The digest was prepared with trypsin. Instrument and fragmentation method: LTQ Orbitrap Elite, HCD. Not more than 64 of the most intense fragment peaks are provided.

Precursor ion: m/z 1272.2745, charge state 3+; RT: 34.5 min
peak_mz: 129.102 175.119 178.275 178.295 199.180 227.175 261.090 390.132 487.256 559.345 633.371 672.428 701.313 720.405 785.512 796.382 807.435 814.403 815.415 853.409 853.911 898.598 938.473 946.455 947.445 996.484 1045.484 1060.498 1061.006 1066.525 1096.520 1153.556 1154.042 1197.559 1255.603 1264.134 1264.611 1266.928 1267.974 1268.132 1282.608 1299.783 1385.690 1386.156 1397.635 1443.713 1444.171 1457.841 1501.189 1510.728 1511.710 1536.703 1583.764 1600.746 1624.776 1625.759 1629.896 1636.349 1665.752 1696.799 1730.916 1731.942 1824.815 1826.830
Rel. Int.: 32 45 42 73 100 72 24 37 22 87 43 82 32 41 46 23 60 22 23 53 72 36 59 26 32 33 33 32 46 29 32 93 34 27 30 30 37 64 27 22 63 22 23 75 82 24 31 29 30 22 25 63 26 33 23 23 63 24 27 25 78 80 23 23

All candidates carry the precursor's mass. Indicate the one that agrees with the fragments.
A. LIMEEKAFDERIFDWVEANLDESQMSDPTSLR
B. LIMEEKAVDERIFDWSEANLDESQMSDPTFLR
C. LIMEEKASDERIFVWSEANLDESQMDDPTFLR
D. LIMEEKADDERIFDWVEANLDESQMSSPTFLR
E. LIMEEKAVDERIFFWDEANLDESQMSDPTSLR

D, peptide LIMEEKADDERIFDWVEANLDESQMSSPTFLR. The number of matched b and y ions is 4 for A, 5 for B, 4 for C, 19 for D and 3 for E.

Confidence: 0.99
Fragment ions: y1 175.119; a2 199.180; b2 227.175; MEE internal 390.132; b4 487.256; y5 633.371; y6 720.405; y7 807.435; b14++ 853.409; b14++ iso1 853.911; y8 938.473; b15++ 946.455; b9 1045.484; b17++ 1060.498; b17++ iso1 1061.006; y9 1066.525; y10 1153.556; y11-H2O 1264.611; y11 1282.608; y12 1397.635; b12 1443.713; y13 1510.728; y14 1624.776; y16 1824.815